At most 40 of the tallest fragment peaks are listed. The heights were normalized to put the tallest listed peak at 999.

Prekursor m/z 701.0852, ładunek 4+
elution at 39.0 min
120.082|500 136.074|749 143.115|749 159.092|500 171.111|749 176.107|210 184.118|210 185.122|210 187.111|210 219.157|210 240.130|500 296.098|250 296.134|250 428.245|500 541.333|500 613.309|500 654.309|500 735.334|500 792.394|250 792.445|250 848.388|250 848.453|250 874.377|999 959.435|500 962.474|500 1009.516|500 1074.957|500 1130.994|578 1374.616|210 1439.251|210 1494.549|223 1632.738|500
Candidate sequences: {"GIVSALIDDGLDYESEDLKDNFNMK": 0.90}
Chemical formula: C121H189N29O45S; Theoretical neutral mass: 2800.3113 Da; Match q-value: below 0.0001; Observed mass: 2800.312 Da
Identified fragments: 120.082 = imm(F), 136.074 = imm(Y), 171.111 = b2, 428.245 = b5, 541.333 = b6, 735.334 = y12 2+, 874.377 = y14 2+, 959.435 = y16 2+, 1009.516 = y8, 1130.994 = y19 2+, 1632.738 = y13

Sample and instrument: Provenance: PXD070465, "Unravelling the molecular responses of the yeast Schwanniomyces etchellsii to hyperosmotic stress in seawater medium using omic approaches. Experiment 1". Experimental condition: organism: Schwanniomyces etchellsii; strain: CECT 11406; material: yeast cells. Enzyme used for proteolysis: trypsin. Instrument = TripleTOF 6600+.